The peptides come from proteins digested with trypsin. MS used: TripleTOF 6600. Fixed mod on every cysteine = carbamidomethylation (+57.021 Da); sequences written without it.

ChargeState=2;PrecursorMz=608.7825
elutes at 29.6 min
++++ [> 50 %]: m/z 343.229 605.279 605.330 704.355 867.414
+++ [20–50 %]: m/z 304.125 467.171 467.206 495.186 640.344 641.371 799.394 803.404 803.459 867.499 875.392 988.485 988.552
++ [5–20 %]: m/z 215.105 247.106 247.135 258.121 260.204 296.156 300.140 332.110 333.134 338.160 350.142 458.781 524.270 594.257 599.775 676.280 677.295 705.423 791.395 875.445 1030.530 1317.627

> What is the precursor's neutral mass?
1215.550 Da, found by subtracting 1.00728 from the m/z and multiplying the difference by 2.

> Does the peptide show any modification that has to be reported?
Yes, the peptide is modified: oxidation on M6.

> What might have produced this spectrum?
EGYYVM[Oxidation]DPVK, 99%

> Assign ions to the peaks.
y3 at 343.229; y5 at 605.279; y6 at 704.355; y7 at 867.414; b3 at 350.142; b3-H2O at 332.110; b4-H2O at 495.186; b5-H2O at 594.257; precursor-H2O²⁺ at 599.775; VM[Oxidation] internal at 247.106

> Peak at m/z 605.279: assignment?
m/z 605.279 represents y5, namely the last 5 residues (MDPVK), charge 1+.